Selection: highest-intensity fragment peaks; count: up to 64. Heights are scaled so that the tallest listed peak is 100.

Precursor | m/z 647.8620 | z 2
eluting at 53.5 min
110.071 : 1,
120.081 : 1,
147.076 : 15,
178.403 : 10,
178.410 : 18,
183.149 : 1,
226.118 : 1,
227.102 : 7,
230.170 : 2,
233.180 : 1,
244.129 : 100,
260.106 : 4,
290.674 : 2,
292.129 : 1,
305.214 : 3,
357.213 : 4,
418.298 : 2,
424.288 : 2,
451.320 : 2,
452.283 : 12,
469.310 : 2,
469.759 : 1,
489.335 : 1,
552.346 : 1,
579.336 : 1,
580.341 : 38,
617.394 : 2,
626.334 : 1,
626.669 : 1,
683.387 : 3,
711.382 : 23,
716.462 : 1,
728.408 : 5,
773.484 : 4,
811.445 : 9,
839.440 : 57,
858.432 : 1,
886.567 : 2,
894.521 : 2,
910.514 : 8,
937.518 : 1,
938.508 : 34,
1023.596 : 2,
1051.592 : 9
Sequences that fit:
1. (tmtpro)-FQMQVLPQ (prob. 99%)
Theoretical neutral mass: 1293.7076 Da
Protein match: Protein phosphatase methylesterase 1 (PPME1, Q9Y570)
Position in protein: 339-346
Protein's organism: Homo sapiens
Observed mass: 1293.709 Da
Peptide ends: one end was not made by the enzyme
Order not shown by the fragments: none
Peak assignments: Imm-F (120.081); y1 (147.076); y2-H2O (226.118); y2-NH3 (227.102); y2 (244.129); internal QM (260.106); intact tag (305.214); y3 (357.213); a1 (424.288); b1 (452.283); a2 (552.346); b2 (580.341); a3 (683.387); b3 (711.382); a4 (811.445); b4 (839.440); a5 (910.514); b5 (938.508); a6 (1023.596); b6 (1051.592)

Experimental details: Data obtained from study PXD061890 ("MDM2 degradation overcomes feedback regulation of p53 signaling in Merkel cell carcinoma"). The material is from Homo sapiens. The proteins had been digested by trypsin. Spectra were acquired by HCD fragmentation; the instrument was Orbitrap Fusion Lumos.